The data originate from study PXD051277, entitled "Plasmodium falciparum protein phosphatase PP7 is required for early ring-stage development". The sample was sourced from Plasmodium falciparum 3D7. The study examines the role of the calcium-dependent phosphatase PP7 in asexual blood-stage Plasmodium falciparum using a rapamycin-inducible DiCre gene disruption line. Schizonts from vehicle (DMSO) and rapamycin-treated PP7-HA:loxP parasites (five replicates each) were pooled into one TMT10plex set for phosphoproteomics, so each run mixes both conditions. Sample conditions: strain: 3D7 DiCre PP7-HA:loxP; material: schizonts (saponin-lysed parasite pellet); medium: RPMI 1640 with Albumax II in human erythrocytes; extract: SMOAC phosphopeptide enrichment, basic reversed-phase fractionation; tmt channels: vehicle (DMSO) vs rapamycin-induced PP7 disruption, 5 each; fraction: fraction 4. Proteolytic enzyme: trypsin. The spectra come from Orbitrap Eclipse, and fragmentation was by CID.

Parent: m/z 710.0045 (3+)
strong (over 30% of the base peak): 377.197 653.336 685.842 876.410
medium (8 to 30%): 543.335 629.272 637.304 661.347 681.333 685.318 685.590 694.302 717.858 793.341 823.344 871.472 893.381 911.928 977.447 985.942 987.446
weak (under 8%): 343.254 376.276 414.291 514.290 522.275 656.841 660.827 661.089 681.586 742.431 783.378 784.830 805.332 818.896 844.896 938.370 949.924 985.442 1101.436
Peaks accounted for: 377.197 = y3, 694.302 = y6, 823.344 = y7, 938.370 = y8, 1101.436 = y9, 629.272 = y10(2+), 793.341 = y13(2+), 893.381 = y15(2+), 343.254 = b1, 414.291 = b2, 543.335 = b3, 742.431 = b5, 871.472 = b6, 514.290 = b7(2+), 653.336 = b9(2+), 717.858 = b10(2+), 783.378 = b11(2+), 818.896 = b12(2+), 876.410 = b13(2+), 911.928 = b14(2+), 977.447 = b15(2+), 805.332 = y7-H2O, 784.830 = y13-NH3(2+)
Possible sequences:
- [TMT6plex]-LAEQAERYDEMADAMR: firm
Mods: a TMT 6/10/11-plex tag on the N-terminus | Formula: C85[13C]4H143N24[15N]O31S2 | Monoisotopic mass: 2126.9928 Da | Precursor error: -0.5 ppm | Matched intensity: 66% | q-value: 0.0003 | Protein match: 14-3-3 protein I (14-3-3I, C0H4V6) | Position in protein: 20-35 | Species: Plasmodium falciparum